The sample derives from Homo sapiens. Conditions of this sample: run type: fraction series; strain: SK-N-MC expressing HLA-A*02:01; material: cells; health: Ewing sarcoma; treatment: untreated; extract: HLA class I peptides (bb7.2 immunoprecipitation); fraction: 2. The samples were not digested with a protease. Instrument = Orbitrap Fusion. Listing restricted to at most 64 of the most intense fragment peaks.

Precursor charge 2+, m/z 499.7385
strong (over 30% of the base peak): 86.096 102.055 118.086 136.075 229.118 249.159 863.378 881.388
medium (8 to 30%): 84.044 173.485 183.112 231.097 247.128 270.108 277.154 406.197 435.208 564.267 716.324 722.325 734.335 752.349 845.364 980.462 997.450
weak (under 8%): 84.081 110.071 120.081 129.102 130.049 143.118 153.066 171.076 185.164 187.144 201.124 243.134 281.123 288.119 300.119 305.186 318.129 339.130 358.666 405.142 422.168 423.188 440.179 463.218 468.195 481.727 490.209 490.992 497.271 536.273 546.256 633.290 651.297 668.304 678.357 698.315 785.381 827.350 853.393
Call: YIEGTSTEV - confident
Formula: C43H67N9O18
Theoretical neutral mass: 997.4604 Da
Mass error: +2.0 ppm
Backbone bonds with an ion: 7 of 8
Source protein: Calcineurin-binding protein cabin-1 (CABIN1, Q9Y6J0)
Order taken from the database: Y1-I2
Assignments:
84.044  Imm-E-H2O
86.096  Imm-L/I
102.055  Imm-E
118.086  y1
136.075  Imm-Y
229.118  y2-H2O
231.097  internal-TE
243.134  internal-IE
247.128  y2
249.159  a2
270.108  internal-EGT-H2O
277.154  b2
288.119  internal-EGT
300.119  internal-STE-H2O
318.129  internal-STE
406.197  b3
435.208  y4
463.218  b4
536.273  a5
546.256  b5-H2O
564.267  b5
633.290  b6-H2O
651.297  b6
722.325  y7
734.335  b7-H2O
752.349  b7
853.393  a8
863.378  b8-H2O
881.388  b8